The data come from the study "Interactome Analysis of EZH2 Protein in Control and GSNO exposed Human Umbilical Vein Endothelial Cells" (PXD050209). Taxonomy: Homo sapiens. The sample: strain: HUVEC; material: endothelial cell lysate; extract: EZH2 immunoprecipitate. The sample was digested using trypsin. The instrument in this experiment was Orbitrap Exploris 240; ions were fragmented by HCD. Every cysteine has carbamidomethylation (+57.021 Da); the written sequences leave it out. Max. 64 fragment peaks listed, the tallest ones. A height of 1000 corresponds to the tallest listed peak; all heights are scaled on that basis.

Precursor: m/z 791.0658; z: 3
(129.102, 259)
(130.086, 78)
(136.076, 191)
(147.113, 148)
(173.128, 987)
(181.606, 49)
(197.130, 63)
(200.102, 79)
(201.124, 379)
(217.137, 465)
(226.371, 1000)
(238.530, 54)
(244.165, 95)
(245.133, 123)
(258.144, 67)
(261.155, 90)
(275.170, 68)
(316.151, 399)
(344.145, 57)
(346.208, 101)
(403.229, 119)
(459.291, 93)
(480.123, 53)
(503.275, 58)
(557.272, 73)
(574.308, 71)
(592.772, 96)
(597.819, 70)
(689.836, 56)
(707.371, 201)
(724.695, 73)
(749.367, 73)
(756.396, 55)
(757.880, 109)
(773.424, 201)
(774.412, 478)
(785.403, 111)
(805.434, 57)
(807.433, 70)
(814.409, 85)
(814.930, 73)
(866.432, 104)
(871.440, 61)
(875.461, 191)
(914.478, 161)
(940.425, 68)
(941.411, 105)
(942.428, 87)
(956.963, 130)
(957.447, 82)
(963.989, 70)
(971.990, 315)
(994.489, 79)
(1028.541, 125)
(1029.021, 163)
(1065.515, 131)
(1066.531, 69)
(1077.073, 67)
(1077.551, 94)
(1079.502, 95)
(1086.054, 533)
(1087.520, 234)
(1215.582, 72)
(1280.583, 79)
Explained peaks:
129.102: y1-H2O
130.086: y1-NH3
136.076: immonium Y
147.113: y1
173.128: a2
200.102: int(AQ)
201.124: b2
258.144: y2-NH3
275.170: y2
316.151: b3
344.145: int(DLD)
346.208: y3
459.291: y4
749.367: y13-NH3++
757.880: y13++
785.403: precursor-NH3+++
814.409: y14++
866.432: y7
914.478: y16++
956.963: b17++
971.990: y17++
994.489: y8
1028.541: y18++
1065.515: y9
1077.551: y19-NH3++
1079.502: b10
1086.054: y19++
Ranked matches:
- SLDLDSIIAEVKAQYEDIAQK, carrying a sodium ion in place of a proton (+21.982 Da) at an undetermined site (0.90)
Protein: Keratin, type II cytoskeletal 1 (KRT1, P04264)